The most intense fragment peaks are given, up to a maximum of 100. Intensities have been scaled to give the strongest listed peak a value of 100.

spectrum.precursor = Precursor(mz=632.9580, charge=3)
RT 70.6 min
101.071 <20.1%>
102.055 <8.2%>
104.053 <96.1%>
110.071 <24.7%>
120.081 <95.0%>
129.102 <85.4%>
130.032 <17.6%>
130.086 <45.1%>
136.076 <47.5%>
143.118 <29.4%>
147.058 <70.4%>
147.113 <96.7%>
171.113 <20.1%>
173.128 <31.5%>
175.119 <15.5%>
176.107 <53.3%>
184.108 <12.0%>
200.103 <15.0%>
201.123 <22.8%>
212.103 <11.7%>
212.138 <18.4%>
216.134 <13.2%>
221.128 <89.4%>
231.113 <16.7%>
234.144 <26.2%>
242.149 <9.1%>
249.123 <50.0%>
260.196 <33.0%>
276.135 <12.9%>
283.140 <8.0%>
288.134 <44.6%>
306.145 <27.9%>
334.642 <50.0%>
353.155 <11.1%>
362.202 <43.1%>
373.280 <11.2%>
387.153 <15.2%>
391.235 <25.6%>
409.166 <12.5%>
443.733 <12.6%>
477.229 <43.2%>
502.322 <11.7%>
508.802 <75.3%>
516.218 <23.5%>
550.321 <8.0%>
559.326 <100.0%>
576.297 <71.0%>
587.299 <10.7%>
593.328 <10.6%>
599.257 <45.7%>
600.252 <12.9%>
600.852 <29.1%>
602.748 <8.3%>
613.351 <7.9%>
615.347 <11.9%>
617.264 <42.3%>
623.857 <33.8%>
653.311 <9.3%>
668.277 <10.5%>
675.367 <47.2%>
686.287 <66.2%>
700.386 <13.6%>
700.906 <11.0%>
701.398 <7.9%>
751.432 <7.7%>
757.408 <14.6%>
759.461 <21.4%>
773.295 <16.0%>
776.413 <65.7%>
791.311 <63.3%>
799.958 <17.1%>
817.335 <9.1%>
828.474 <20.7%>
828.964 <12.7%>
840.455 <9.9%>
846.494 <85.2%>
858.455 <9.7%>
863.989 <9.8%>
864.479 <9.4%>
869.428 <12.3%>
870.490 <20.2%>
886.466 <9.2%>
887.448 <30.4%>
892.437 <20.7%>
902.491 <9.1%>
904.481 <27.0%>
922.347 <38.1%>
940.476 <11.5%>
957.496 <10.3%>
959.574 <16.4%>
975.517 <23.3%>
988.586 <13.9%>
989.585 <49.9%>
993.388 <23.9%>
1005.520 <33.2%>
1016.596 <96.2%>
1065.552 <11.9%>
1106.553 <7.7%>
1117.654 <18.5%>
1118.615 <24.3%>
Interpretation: HGGTYTC[+71.0371]MAQTVVDGASK [0.90]
Chemical formula: C78H125N23O28S2 | Theoretical neutral mass: 1895.8506 Da | Cleavages seen: 13 of 17 | Measured neutral mass: 1895.852 Da | Residues whose order the peaks leave open: H1-T4, G15-A16
Marked peaks: imm. Q (101.071), imm. M (104.053), imm. H (110.071), y1-H2O (129.102), y1-NH3 (130.086), imm. Y (136.076), y1 (147.113), y2-H2O (216.134), y2 (234.144), b4 (353.155), y4 (362.202), b7-H2O++ (387.153), y9-H2O++ (443.733), y5 (477.229), b5 (516.218), y6 (576.297), b6-H2O (599.257), b6-H2O iso1 (600.252), b11-H2O++ (602.748), b6 (617.264), y7 (675.367), b7-H2O (773.295), y8 (776.413), b7 (791.311), y9-H2O (886.466), y9-NH3 (887.448), y9 (904.481), b8 (922.347), y10-H2O (957.496), y10 (975.517), b9 (993.388), y11 (1106.553)

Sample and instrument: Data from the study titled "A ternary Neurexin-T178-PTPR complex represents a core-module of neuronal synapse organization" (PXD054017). Organisms in this study: Mus musculus and Rattus norvegicus. Experimental condition: material: brain membrane fraction; treatment: none (input membranes); method: Q Exactive HF-X, HCD top25. Proteolytic enzyme: trypsin. Frag. method: HCD.